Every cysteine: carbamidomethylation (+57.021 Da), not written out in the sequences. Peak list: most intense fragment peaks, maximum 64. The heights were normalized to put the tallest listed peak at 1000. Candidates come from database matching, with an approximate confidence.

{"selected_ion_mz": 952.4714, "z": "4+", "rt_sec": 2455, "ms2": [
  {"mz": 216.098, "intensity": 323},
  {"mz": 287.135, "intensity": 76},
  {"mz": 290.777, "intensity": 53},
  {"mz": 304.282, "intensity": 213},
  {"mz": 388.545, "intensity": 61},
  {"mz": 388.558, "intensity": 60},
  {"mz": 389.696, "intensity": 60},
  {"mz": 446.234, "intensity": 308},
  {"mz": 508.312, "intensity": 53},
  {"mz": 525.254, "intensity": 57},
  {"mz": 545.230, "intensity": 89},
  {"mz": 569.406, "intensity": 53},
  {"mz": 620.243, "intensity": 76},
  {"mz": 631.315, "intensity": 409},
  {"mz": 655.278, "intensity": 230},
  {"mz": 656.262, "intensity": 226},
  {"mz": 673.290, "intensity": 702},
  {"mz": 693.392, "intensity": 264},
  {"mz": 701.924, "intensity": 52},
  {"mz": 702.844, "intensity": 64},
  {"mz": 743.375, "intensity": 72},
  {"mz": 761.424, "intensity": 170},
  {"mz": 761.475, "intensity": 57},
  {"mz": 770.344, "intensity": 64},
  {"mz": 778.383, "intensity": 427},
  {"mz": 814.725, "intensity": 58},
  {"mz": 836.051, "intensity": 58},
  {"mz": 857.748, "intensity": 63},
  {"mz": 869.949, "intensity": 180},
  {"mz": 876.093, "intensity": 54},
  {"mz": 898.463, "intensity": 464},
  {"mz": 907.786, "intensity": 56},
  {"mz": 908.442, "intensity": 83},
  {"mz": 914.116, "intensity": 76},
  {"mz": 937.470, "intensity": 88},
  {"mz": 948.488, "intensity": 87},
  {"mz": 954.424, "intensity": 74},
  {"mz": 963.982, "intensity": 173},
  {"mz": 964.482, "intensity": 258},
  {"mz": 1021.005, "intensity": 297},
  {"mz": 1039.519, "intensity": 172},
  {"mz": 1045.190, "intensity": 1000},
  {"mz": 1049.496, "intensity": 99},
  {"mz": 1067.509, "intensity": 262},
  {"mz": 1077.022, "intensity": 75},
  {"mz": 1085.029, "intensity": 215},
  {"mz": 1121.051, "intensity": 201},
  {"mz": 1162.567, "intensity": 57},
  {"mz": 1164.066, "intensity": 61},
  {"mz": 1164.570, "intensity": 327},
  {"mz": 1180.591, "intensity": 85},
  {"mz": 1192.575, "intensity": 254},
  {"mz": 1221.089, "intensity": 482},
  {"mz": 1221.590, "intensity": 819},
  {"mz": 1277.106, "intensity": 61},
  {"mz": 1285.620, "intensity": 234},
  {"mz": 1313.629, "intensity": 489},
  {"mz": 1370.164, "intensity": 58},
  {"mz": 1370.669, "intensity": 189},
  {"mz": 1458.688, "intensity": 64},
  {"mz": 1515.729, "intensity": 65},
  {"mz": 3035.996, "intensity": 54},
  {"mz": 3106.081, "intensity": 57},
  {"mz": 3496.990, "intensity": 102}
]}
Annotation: 216.10 b2; 287.14 b3; 389.70 y7(2+); 446.23 y4; 508.31 internal PPSIL; 545.23 b6; 631.32 y6; 655.28 b7-H2O; 656.26 b7-NH3; 673.29 b7; 743.38 y15(2+); 770.34 b8; 778.38 y7; 869.95 y17(2+); 876.09 y27(3+); 898.46 y18(2+); 948.49 y9; 954.42 b10; 963.98 y19(2+); 964.48 y19(2+) isotope; 1021.01 y20(2+); 1039.52 a11; 1045.19 y32(3+); 1049.50 b11-H2O; 1067.51 b11; 1085.03 y21(2+); 1164.07 y23(2+); 1164.57 y23(2+) isotope; 1180.59 b12; 1192.58 y24(2+); 1221.09 y25(2+); 1221.59 y25(2+) isotope; 1313.63 y27(2+); 1370.16 y28(2+); 1370.67 y14-H2O
Best match: SQASGNQPPSILGQGGSAQNMGPRPGAPSQGLFGQPSSR selected as M+1 - high
Mods: none
Monoisotopic mass: 3804.8350 Da
Bond coverage: 21 of 38
From protein: Nuclear receptor coactivator 5 (NCOA5, Q9HCD5)
Position in protein: 477-515
Observed mass: 3805.856 Da (M+1 peak)
Order not shown by the fragments: S1-Q2, S4-N6, P9-S10, G13-Q14, S17-A18, P23-R24, P25-Q30, G31-L32, G34-Q35, P36-R39

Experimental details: The sample analysed here came from Homo sapiens. Digestion was done with trypsin. Peptides were fragmented with HCD.